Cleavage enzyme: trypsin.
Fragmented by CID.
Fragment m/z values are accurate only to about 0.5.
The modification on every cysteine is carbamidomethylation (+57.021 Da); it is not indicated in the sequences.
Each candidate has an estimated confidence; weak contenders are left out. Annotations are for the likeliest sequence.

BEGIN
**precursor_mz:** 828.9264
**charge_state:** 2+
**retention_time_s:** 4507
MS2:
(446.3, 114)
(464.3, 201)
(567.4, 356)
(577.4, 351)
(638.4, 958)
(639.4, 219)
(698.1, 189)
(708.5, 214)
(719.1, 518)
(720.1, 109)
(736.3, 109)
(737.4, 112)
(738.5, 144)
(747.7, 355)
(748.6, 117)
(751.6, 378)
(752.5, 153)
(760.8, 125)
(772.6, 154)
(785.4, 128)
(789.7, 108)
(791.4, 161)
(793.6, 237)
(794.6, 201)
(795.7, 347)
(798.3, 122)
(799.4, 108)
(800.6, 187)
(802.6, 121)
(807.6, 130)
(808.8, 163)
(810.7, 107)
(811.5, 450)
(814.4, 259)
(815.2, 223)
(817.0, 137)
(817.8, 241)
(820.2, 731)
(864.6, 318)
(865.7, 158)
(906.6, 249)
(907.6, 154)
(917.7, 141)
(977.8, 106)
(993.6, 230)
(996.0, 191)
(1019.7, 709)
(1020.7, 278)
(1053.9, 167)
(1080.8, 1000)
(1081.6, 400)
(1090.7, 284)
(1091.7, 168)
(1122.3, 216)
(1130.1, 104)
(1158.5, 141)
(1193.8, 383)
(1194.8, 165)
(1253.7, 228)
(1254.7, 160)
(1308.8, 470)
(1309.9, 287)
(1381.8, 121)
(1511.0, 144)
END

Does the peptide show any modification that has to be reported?
The answer is no.

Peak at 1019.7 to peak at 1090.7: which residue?
A residue mass of 71.0, that of alanine (A), matches the observed gap of 71.0.

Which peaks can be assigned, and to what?
* 446.3 = b4-H2O
* 464.3 = b4
* 567.4 = y4
* 577.4 = b5
* 638.4 = y5
* 639.4 = y5 isotope
* 719.1 = y12(2+)
* 747.7 = y13(2+)
* 751.6 = y6
* 752.5 = y6 isotope
* 820.2 = p-H2O(2+)
* 864.6 = y7
* 865.7 = y7 isotope
* 906.6 = b8
* 907.6 = b8 isotope
* 993.6 = y8
* 1019.7 = b9
* 1020.7 = b9 isotope
* 1080.8 = y9
* 1081.6 = y9 isotope
* 1090.7 = b10
* 1091.7 = b10 isotope
* 1193.8 = y10
* 1194.8 = y10 isotope
* 1253.7 = b11
* 1254.7 = b11 isotope
* 1308.8 = y11
* 1309.9 = y11 isotope
* 1381.8 = b12
* 1511.0 = b13

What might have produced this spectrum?
* YGKDISELIAYQEK (99%)

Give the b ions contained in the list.
b4, b5, b8, b9, b10, b11, b12 and b13.

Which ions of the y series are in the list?
y4, y5, y6, y7, y8, y9, y10, y11, y12 and y13.

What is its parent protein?
DNA repair protein RecN (recN, A0A0H3KCW4), residues 317 to 330.

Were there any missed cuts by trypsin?
The number of missed sites is 1: after K3.